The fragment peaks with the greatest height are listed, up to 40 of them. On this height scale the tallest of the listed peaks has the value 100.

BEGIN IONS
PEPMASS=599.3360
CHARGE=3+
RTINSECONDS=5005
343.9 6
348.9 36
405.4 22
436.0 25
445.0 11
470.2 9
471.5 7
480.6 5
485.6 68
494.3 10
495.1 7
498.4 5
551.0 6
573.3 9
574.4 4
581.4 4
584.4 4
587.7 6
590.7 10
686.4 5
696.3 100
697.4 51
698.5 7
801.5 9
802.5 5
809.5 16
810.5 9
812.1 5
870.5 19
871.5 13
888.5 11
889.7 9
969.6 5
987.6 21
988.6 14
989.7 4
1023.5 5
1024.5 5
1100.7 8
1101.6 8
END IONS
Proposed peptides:
  [TMT6plex]-MVLLDSVLPESAHR, probability 0.99
Modifications: a TMT 6/10/11-plex tag on the N-terminus
Precursor error: -0.2 ppm
Share of listed intensity explained: 78%
Bonds covered: 7 of 13
Precursor neutral mass: 1794.986 Da
Order taken from the database: M1-L3, P9-E10, S11-R14
Fragment ions: 696.3 (y6+) | 485.6 (b7-H2O++) | 697.4 (y6+ iso1) | 348.9 (y6++) | 405.4 (y7++) | 987.6 (b7+) | 870.5 (b6-H2O+) | 809.5 (y7+) | 988.6 (b7+ iso1) | 871.5 (b6-H2O+ iso1) | 888.5 (b6+) | 494.3 (b7++) | 810.5 (y7+ iso1) | 801.5 (b5+) | 573.3 (b3+) | 470.2 (y4+) | 1100.7 (b8+) | 551.0 (b8++) | 498.4 (y9++) | 969.6 (b7-H2O+) | 686.4 (b4+) | 574.4 (b3+ iso1) | 581.4 (y5-H2O+)

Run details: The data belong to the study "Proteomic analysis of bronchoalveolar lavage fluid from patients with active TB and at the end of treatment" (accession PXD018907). In terms of species, the sample is from Homo sapiens. Exploratory study of the host proteome in bronchoalveolar lavage fluid supernatant from tuberculosis patients, comparing active pretreatment TB cases with clinically cured patients at the end of standard 6-month therapy (one of whom later relapsed). All ten patient samples were multiplexed in a single TMT 10-plex set and fractionated into 10 fractions before LC-MS. BALF supernatant filtered, concentrated, albumin/IgG depleted, acetone precipitated, FASP trypsin digestion, TMT 10-plex labelling, pooled, C18 StageTip high-pH fractionation (10 fractions); nanoLC C18, Orbitrap Fusion Lumos, positive DDA SPS-MS3. Peptides were produced with trypsin as the protease. Note that the data were acquired on Orbitrap Fusion Lumos with CID fragmentation. Fragment tolerance: 0.5 m/z.